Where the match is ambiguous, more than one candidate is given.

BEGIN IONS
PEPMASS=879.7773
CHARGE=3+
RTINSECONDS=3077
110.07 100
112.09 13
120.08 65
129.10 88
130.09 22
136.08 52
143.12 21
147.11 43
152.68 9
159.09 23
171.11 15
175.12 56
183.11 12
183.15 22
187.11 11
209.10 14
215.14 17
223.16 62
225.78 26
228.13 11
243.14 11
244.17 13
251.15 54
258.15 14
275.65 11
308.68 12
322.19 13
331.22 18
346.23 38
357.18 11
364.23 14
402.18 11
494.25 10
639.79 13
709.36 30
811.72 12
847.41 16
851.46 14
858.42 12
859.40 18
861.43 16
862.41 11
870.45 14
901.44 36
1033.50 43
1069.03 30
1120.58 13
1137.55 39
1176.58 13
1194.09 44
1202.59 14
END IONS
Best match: HILHAYTPGTEPFEIWEGLDRR
Reliability: 90%
Modifications: none | Chemical formula: C121H177N33O34 | Monoisotopic mass: 2636.3136 Da | Precursor neutral mass: 2636.310 Da | Stretches of unproven order: H1-I2, Y6-T7, P8-E11, P12-E17, G18-D20
Peak labels:
mz,ion
110.07,imm(H)
112.09,imm(R-NH3)
120.08,imm(F)
136.08,imm(Y)
143.12,internal GL-CO
159.09,imm(W)
171.11,internal GL
175.12,y1
209.10,internal HA
223.16,a2
251.15,b2
308.68,y5++
331.22,y2
346.23,b3-H2O
364.23,b3
709.36,y11++
901.44,y15++
1033.50,y17++
1069.03,y18++
1137.55,y19++
1194.09,y20++
1202.59,b11-H2O

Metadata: The peptides come from proteins digested with trypsin. The technique used to fragment the peptides was HCD.